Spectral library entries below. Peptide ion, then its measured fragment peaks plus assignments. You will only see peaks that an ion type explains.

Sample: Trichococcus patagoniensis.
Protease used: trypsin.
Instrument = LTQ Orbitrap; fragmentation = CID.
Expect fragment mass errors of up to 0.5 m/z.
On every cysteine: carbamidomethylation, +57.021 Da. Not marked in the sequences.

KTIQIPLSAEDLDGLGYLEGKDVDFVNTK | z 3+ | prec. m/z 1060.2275
(584.3,10) <b5>,
(585.2,1) <b5 M+1>,
(608.2,8) <y5>,
(878.2,15) <y16++>,
(991.9,4) <y18++>,
(1121.6,3) <b21++>,
(1122.3,6) <y10>,
(1123.4,3) <y10 M+1>,
(1149.4,2) <y21++>,
(1193.2,4) <y22++>,
(1251.5,2) <y11>,
(1286.2,13) <b24++>,
(1298.5,100) <y24++>,
(1354.5,7) <y25++>,
(1418.7,4) <y26++>,
(1525.6,3) <y28++>,
(1584.8,3) <y14>,
(1585.8,2) <y14 M+1>,
(1754.6,3) <y16>
Conf.: 99%